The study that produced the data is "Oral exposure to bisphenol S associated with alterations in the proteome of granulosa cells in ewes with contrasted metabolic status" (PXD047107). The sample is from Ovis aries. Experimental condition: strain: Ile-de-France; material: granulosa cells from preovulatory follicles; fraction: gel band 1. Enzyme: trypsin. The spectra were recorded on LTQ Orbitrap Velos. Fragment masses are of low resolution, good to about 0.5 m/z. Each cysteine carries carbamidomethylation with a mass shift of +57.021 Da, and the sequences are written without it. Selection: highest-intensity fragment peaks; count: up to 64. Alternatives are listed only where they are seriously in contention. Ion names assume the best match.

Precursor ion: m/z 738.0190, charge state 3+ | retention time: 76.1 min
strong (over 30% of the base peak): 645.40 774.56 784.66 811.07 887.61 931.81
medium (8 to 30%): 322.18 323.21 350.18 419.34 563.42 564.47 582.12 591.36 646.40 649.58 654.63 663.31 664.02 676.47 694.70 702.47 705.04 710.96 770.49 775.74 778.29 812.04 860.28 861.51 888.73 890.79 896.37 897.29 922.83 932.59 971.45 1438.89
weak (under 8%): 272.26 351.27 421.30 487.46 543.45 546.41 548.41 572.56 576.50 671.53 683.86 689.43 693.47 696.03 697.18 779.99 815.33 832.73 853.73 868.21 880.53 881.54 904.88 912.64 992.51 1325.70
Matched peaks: y2 (272.26), y3 (419.34), y4 (548.41), y5 (645.40), y6 (774.56), y7 (887.61), b6 (778.29), b11 (1325.70), b11++ (663.31), b12 (1438.89), b13++ (784.66), b9-H2O++ (576.50), b11-H2O++ (654.63), b12-H2O++ (710.96), y5 M+1 (646.40), y6 M+1 (775.74), y7 M+1 (888.73)
Sequences that fit:
1. GSQYWRFEDGVLEPEFPR	0.90
Modifications: none
Chemical formula: C102H142N26O30
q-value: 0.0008
Species: Ovis aries
Order taken from the database: G1-R6, F7-V11, P17-R18